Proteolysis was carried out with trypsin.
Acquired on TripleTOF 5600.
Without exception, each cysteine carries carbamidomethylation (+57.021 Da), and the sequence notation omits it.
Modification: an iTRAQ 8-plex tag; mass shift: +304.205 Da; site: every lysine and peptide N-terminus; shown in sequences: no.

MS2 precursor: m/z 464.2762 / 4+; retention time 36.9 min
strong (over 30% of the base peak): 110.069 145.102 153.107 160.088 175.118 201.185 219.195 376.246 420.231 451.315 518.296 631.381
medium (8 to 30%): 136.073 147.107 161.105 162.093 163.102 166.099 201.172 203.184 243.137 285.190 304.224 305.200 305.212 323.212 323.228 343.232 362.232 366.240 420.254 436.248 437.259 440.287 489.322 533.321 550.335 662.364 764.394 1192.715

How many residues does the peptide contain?
10 residues.

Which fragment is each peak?
175.118: y1; 305.212: cleaved tag; 420.231: b1; 518.296: y4; 533.321: b2; 631.381: y5; 662.364: b3; 1192.715: y7

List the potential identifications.
DLEEKLETLR
Reliability: near certain

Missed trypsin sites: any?
Yes: after K5 (1 in all).

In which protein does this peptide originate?
Dynactin subunit 1 (Dctn1, O08788), residues 226 to 235.